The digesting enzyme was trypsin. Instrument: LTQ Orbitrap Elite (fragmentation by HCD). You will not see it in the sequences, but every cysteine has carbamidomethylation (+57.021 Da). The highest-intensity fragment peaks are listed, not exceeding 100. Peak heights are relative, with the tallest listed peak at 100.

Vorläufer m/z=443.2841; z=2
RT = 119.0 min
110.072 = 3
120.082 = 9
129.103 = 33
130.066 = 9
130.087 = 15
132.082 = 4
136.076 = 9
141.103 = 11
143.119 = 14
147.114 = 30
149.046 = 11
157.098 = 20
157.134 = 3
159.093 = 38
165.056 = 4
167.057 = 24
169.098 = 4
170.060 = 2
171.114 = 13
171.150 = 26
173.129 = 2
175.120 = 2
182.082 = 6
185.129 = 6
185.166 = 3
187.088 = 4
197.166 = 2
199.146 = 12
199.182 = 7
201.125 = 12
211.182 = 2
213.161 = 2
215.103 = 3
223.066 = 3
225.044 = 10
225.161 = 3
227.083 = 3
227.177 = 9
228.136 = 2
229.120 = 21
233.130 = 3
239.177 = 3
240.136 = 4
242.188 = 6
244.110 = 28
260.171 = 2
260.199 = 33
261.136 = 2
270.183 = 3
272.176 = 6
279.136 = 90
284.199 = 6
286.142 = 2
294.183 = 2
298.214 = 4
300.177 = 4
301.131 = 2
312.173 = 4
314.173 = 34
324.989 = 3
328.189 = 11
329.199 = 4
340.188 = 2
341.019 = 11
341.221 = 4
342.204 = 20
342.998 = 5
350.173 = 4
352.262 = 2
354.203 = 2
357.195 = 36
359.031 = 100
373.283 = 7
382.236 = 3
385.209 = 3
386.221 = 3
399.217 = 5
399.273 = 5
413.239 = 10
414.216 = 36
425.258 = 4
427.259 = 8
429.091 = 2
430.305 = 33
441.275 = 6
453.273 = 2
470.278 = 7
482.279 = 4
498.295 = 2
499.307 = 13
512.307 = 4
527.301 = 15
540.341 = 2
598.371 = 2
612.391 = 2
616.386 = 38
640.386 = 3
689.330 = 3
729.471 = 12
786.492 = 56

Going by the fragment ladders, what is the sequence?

The 2+ precursor at m/z 443.2841 corresponds to a neutral mass of 884.554 Da.

y series from the C-terminal end, starting value H2O + H+ (19.018):
y1 147.114: +128.096 = K
y2 260.199: +113.085 = L/I
y3 373.283: +113.084 = L/I
y4 430.305: +57.022 = G
y5 616.386: +186.081 = W
y6 729.471: +113.085 = L/I
y7 786.492: +57.021 = G
Remaining mass between the last y ion and MH+: 99.07 = V

b series, read from the N-terminus, beginning at a proton (1.007):
b(n) 157.098: +156.091 = a gap, perhaps R, or G + V
b(n) 270.183: +113.085 = L/I

Match = VGLWGILK, mass (calc.) = 884.548 Da. The ladders do not distinguish L from I.

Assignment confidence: confident
Peak identities: y1+ = 147.114, y2+ = 260.199, y3+ = 373.283, y4+ = 430.305, y5+ = 616.386, y6+ = 729.471, y7+ = 786.492, b2+ = 157.098, b3+ = 270.183, y1-NH3+ = 130.087, a2+ = 129.103, a3+ = 242.188, internal GIL = 284.199, internal GLW = 357.195, internal GLWG = 414.216, internal LWGI = 470.278, imm. W = 159.093